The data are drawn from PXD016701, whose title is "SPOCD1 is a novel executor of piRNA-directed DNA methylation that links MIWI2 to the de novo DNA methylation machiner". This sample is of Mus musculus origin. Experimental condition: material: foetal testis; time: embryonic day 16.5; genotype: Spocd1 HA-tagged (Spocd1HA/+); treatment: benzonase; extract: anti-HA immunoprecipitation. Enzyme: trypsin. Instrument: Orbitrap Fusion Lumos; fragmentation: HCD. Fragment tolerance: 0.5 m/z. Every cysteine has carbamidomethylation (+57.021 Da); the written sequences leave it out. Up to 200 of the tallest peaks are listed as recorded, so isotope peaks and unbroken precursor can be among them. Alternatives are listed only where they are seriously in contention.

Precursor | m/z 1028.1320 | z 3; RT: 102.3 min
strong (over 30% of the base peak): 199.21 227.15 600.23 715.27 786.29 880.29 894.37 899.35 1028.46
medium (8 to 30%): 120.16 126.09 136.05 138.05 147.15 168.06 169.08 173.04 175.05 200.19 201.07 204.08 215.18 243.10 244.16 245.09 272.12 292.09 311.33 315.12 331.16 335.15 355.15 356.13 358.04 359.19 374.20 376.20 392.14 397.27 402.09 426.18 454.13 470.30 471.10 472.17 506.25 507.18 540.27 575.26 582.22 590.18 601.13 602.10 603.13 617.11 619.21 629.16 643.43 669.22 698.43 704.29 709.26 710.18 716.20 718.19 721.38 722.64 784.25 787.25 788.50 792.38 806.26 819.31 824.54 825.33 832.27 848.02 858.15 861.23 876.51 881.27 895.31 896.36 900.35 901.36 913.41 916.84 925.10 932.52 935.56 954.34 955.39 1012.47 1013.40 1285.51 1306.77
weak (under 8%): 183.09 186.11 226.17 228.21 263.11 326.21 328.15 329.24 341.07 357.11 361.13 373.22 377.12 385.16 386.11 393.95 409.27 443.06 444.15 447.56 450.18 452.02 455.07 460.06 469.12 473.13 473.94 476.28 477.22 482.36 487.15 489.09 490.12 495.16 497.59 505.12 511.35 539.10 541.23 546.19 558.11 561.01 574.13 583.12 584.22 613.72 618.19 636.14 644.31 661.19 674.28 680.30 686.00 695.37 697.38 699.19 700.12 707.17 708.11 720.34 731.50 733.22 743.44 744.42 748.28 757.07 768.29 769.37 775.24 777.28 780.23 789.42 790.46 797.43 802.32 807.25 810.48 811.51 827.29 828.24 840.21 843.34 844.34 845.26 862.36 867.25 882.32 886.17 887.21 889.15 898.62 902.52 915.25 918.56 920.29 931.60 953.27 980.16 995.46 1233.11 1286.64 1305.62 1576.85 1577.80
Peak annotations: 175.05 y1; 335.15 y2; 168.06 y2++; 472.17 y3; 600.23 y4; 715.27 y5; 786.29 y6; 899.35 y7; 1012.47 y8; 1285.51 y10; 643.43 y10++; 824.54 y13++; 1306.77 y21++; 227.15 b2; 454.13 y3-H2O; 582.22 y4-H2O; 768.29 y6-H2O; 995.46 y8-NH3; 843.34 b7-H2O; 844.34 b7-NH3; 709.26 b12-H2O++; 199.21 a2; 328.15 a3; 704.29 a6; 120.16 imm F; 136.05 imm Y; 473.13 y3 isotope; 601.13 y4 isotope; 716.20 y5 isotope; 787.25 y6 isotope; 900.35 y7 isotope; 1013.40 y8 isotope; 1286.64 y10 isotope
Peptide call: ILEDFNEAQCNTAYQCLLIADQHCR
Confidence: high
Alternative assignments: -
Formula: C129H200N38O44S3
Calculated mass: 3081.3743 Da
Precursor mass error: -0.0 ppm
Intensity explained: 32%
Cleavages seen: 12 of 24
Observed mass: 3081.374 Da